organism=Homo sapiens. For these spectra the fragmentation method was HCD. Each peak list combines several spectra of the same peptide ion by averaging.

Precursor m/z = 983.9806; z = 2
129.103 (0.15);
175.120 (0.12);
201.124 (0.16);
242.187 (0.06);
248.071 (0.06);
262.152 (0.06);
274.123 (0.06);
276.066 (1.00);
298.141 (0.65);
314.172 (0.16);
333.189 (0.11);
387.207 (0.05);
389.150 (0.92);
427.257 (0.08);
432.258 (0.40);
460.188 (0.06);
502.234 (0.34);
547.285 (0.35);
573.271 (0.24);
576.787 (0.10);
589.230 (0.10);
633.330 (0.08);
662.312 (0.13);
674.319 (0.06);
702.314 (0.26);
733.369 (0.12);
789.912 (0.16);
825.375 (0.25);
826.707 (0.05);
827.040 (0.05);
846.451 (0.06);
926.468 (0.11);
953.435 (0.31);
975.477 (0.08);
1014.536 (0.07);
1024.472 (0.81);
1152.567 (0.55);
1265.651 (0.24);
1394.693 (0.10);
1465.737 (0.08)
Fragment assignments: {"b2": 276.066, "b3": 389.150, "y9": 1024.472, "y10": 1152.567, "y4": 432.258, "y5": 547.285, "b4": 502.234, "y8": 953.435, "b6": 702.314, "y7": 825.375, "y11": 1265.651, "b5": 573.271, "IAE internal": 314.172, "y14 2+": 789.912, "y6": 662.312, "y13 2+": 733.369, "y1": 175.120, "y3": 333.189, "y16 2+": 926.468, "y10 2+": 576.787, "y12": 1394.693, "y13": 1465.737, "p-NH3 2+": 975.477, "y11 2+": 633.330, "IIAE internal": 427.257, "b9": 1014.536, "C[+57.0215]I internal": 274.123, "y15 2+": 846.451, "y2": 262.152, "a2": 248.071, "IK internal": 242.187, "a6": 674.319, "C[+57.0215]II internal": 387.207}
Top hit: DC[+57.0215]IIAEIKAQYDDVASR
Match confidence: 99%
Calculated mass: 1965.9466 Da
Backbone bonds with an ion: 16 of 16
Organism: Homo sapiens
Residues the ladder does not order: none